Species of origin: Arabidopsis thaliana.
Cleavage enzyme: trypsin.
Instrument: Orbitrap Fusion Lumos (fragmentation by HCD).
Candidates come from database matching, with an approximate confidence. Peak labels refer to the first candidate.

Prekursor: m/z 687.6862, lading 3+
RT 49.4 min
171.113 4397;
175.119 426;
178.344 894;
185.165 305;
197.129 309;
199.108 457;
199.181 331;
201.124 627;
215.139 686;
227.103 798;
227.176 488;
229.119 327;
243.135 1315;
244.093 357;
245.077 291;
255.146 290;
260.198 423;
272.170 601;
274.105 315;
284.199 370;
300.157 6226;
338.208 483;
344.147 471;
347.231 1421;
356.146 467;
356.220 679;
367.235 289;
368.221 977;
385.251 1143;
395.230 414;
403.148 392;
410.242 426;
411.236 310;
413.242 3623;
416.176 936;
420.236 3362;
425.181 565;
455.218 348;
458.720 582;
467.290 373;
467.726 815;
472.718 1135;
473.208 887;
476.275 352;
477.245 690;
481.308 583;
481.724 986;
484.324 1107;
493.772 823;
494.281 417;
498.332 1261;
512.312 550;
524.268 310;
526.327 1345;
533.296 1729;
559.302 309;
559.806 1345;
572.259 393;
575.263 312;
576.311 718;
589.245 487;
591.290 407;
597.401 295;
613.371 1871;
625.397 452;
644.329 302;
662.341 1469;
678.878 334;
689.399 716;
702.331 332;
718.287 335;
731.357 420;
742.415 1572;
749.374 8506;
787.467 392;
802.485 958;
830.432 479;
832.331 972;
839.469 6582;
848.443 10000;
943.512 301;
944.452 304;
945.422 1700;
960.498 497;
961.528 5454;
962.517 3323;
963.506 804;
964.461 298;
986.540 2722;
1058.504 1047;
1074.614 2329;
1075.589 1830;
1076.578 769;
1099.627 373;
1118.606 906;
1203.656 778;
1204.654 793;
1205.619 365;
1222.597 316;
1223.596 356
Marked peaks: 175.119: y1 +R | 272.170: y2 +P | 385.251: y3 +L | 484.324: y4 +V | 613.371: y5 +E | 742.415: y6 +E | 839.469: y7 +P | 420.236: y7++ | 986.540: y8 +F | 493.772: y8++ | 1099.627: y9 +I | 244.093: b2 +QD | 425.181: b7++ | 481.724: b8++ +L | 1222.597: b10 +IF | 255.146: y2-NH3 | 411.236: y7-H2O++ | 589.245: b5-NH3 | 718.287: b6-NH3 | 832.331: b7-NH3 | 416.176: b7-H2O++ | 945.422: b8-NH3 | 472.718: b8-H2O++ | 473.208: b8-NH3++ | 1058.504: b9-NH3 | 356.146: int. PEE | 455.218: int. PEEV | 591.290: int. PHENL | 1223.596: b10 iso1
Proposed peptide: QDQPHENLIFPEEVLPR
P(correct): 99%
Mods: none; Elemental formula: C92H141N25O29; Precursor mass error: +2.0 ppm; Share of listed intensity explained: 28%; Peptide ends: one end was not made by the enzyme